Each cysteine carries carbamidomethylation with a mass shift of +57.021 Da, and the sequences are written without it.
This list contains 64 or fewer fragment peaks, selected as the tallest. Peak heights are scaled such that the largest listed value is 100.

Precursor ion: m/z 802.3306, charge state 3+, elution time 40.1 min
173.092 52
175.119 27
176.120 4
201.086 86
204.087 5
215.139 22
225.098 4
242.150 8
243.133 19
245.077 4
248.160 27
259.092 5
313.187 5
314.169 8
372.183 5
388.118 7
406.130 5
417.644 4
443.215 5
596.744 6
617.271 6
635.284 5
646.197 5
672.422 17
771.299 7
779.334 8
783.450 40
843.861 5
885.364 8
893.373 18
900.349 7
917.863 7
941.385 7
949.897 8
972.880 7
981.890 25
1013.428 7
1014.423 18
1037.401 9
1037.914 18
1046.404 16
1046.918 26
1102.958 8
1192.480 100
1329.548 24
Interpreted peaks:
mz,ion
248.160,y2 +TK
635.284,y5 +EEE
893.373,y7 +EE
1192.480,y10 +PSD
596.744,y10++
1329.548,y11 +H
779.334,y13++ +EV
843.861,y14++ +E
981.890,y16++ +EM[Oxidation]
1046.404,y17++ +E
1102.958,y18++ +L
201.086,b2 +AE
314.169,b3 +L
443.215,b4 +E
617.271,y5-H2O
949.897,y16-CH4SO++
972.880,y16-H2O++
1037.401,y17-H2O++
1037.914,y17-NH3++
941.385,b16-H2O++
173.092,a2
215.139,internal EL-CO
243.133,internal EL
245.077,internal DE
259.092,internal EE
388.118,internal EEM[Oxidation]-H2O
406.130,internal EEM[Oxidation]
Peptide: AELEEM[Oxidation]EEVHPSDEEEEETK
Confidence in the match: secure, 99%
Chemical formula: C97H149N23O46S
Monoisotopic mass: 2403.9748 Da
Precursor mass error: -2.0 ppm
Intensity explained: 71%
Bonds covered: 10 of 19
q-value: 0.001
Organism: Mus musculus
Measured neutral mass: 2403.970 Da
Order taken from the database: A1-E2, E5-M6, E8-V9, P11-D13, T19-K20

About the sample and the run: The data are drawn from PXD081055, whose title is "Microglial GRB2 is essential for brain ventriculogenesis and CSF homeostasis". Sample from Mus musculus. The study asks how loss of the adaptor protein GRB2 in microglia affects brain development and cerebrospinal fluid homeostasis. Whole brains from control (Grb2 fl/fl) mice and hydrocephalic mice with microglia-specific Grb2 deletion (Cx3cr1-Cre Grb2 fl/fl) were compared by label-free proteomics. The sample: material: whole brain; genotype: microglia-specific Grb2 knockout (Cx3cr1-Cre Grb2 fl/fl); health: hydrocephalus. Proteolysis was carried out with trypsin. Instrument: Q Exactive Plus (fragmentation by HCD).